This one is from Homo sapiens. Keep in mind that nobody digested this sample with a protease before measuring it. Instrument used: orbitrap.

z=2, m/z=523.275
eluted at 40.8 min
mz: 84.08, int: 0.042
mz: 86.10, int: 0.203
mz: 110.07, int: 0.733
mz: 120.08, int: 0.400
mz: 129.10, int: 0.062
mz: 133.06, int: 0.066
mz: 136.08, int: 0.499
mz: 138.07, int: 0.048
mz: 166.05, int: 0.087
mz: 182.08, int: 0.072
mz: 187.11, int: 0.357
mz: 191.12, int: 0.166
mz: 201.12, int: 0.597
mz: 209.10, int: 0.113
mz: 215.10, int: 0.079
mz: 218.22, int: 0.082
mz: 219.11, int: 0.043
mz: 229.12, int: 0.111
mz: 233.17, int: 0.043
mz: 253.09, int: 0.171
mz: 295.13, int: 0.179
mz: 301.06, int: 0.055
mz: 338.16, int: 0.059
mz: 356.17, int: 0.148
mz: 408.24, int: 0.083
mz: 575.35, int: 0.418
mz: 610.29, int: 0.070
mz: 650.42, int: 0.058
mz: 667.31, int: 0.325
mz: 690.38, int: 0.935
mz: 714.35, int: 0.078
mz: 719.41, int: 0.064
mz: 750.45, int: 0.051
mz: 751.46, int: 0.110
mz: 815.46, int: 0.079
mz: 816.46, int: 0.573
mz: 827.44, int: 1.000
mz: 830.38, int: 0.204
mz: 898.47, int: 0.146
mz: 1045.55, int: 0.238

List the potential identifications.
FAHDSTRVI 99%

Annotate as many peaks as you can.
575.35: y5, 690.38: y6, 827.44: y7, 898.47: y8, 219.11: b2, 356.17: b3, 338.16: b3-H2O, 191.12: a2, 209.10: internal AH, 253.09: internal HD, 86.10: imm. L/I, 110.07: imm. H, 120.08: imm. F

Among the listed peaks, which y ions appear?
y5, y6, y7 and y8.

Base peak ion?
Ion: y7. m/z: 827.44. Corresponds to the last 7 residues (HDSTRVI), charge 1+.

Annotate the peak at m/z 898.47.
Identity of m/z 898.47: y8 - the last 8 residues (AHDSTRVI), charge 1+.

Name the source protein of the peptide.
Pumilio homolog 3 (PUM3, Q15397), residues 175 to 183.